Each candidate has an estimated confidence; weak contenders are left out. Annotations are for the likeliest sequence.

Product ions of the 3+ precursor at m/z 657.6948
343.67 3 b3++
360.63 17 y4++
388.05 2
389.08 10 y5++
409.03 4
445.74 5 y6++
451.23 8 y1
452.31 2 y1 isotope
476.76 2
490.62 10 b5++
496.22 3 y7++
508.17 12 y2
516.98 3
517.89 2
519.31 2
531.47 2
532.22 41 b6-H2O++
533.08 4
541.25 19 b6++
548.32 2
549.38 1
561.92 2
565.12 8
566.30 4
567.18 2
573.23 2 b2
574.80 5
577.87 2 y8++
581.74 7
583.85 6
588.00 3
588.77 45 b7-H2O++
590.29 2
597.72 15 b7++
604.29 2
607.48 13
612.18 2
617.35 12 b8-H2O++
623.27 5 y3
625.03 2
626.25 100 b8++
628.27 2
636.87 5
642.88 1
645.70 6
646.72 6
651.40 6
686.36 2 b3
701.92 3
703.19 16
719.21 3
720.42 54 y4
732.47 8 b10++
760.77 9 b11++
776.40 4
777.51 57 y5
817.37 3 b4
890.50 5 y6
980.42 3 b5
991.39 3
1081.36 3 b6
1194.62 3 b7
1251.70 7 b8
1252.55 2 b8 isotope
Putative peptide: [iTRAQ8plex]-MHLMYTLGPDGK[iTRAQ8plex]
Probability correct: 0.99
Other candidates: none found
Elemental formula: C74[13C]14H143N21[15N]2O23S2
Taxon: Saccharomyces cerevisiae
Precursor neutral mass: 1970.063 Da
Order taken from the database: M1-H2

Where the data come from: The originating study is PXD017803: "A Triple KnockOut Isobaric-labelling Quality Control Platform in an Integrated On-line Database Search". The analysed material came from Saccharomyces cerevisiae. The proteins had been digested by trypsin. The experiment used CID for fragmentation. Fragment tolerance: 0.5 m/z.